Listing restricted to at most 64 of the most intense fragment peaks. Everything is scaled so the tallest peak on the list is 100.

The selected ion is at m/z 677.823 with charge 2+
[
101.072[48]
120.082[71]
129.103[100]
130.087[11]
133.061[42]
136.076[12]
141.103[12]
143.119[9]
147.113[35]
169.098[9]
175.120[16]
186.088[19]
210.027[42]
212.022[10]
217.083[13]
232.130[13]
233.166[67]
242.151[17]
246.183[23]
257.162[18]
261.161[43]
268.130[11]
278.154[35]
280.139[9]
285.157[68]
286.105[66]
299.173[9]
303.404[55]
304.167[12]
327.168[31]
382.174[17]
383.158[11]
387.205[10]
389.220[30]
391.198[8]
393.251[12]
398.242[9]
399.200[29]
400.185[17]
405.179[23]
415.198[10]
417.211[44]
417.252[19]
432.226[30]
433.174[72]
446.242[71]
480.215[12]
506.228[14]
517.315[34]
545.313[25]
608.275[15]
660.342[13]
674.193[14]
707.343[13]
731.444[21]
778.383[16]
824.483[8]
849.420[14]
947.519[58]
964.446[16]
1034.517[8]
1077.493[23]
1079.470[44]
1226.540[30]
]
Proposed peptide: KFDDAAVQSDMK [confident]
Formula: C57H91N15O21S
Calculated monoisotopic mass: 1353.6235 Da
Share of listed intensity explained: 31%
Backbone bonds with an ion: 10 of 11
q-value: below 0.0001
Protein: Heat shock 70 kDa protein cognate 4 (Hsc70-4, P11147)
Fragment assignments:
101.072  imm(Q)
120.082  imm(F)
129.103  y1-H2O
130.087  y1-NH3
147.113  y1
242.151  int AAV
278.154  y2
299.173  int AVQ
391.198  b3
480.215  y4
506.228  b4
608.275  y5
707.343  y6
778.383  y7
849.420  y8
964.446  y9
1077.493  b10
1079.470  y10
1226.540  y11

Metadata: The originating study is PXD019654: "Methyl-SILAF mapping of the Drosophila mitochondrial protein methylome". Origin (species): Drosophila melanogaster. The sample was digested using trypsin. Fragmentation technique: HCD.